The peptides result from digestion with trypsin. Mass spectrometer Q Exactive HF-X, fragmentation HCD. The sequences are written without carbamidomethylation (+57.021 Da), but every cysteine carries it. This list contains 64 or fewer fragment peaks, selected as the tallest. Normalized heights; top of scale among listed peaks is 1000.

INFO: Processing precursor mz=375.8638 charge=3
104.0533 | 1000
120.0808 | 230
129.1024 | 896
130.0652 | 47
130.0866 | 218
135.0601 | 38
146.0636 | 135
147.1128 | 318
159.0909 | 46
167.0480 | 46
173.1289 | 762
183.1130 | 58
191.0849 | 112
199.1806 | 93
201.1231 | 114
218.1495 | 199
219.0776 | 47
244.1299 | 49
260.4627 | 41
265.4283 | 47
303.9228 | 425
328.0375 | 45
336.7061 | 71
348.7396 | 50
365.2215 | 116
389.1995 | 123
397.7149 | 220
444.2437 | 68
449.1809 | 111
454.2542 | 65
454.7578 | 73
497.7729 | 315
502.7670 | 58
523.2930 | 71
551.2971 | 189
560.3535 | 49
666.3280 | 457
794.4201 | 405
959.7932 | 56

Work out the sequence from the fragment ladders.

The 3+ precursor ion, m/z 375.8638, has neutral mass 1124.570 Da.

y series, C-terminal end first, starting from the mass of water plus a proton (19.018):
y1 147.1128: +128.0950 = K
y2 218.1495: +71.0367 = A
y3 365.2215: +147.0720 = F
y4 551.2971: +186.0756 = W
y5 666.3280: +115.0309 = D
y6 794.4201: +128.0921 = K
Difference between MH+ and the last y ion: 331.16 = a gap (residues unknown)

Result: <331.16>KDWFAK, incomplete where a mass is shown.

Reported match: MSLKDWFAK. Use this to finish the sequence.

Gap 331.16 -> MSL (331.157)
The peptide's calculated mass is 1124.569 Da.

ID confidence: high
Labelled peaks: 104.0533: immonium M | 129.1024: y1-18 | 666.3280: y5 | 794.4201: y6 | 147.1128: y1 | 497.7729: y8^2 | 120.0808: immonium F | 397.7149: y6^2 | 130.0866: y1-17 | 218.1495: y2 | 551.2971: y4 | 389.1995: y6-17^2 | 365.2215: y3 | 201.1231: y2-17 | 191.0849: a2 | 449.1809: internal DWF | 454.7578: y7^2 isotope | 444.2437: internal SLKD | 454.2542: y7^2 | 183.1130: y3^2 | 244.1299: internal KD | 219.0776: b2 | 159.0909: immonium W